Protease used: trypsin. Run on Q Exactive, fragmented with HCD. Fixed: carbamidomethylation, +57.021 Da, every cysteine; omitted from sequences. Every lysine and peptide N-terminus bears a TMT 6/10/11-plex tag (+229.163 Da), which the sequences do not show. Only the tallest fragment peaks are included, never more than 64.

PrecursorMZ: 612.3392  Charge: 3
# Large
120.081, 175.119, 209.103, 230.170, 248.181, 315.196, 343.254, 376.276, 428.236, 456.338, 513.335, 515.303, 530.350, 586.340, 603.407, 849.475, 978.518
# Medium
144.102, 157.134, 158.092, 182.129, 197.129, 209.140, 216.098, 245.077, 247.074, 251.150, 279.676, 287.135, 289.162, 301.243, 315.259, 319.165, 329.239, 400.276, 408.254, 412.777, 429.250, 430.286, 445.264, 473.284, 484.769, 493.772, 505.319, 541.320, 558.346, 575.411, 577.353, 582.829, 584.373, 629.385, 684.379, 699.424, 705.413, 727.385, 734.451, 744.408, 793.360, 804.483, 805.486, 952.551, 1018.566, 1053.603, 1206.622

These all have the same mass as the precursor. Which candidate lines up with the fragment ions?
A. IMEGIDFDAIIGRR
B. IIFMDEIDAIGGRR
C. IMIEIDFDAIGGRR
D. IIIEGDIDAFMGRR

B

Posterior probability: 99%
Explained peaks:
- y1 +R, 175.119
- y4 +GGR, 445.264
- y5 +I, 558.346
- y5++, 279.676
- y6 +A, 629.385
- y6++, 315.196
- y7 +D, 744.408
- y8++ +I, 429.250
- y9++ +E, 493.772
- b1 +I, 343.254
- b2 +I, 456.338
- b3 +F, 603.407
- b4 +M, 734.451
- b5 +D, 849.475
- b6 +E, 978.518
- b8 +ID, 1206.622
- y1-NH3, 158.092
- y4-NH3, 428.236
- y5-NH3, 541.320
- y7-NH3, 727.385
- y9-H2O++, 484.769
- a1, 315.259
- a3, 575.411
- internal DE, 245.077
- internal MD, 247.074
- F immonium, 120.081
- intact tag, 230.170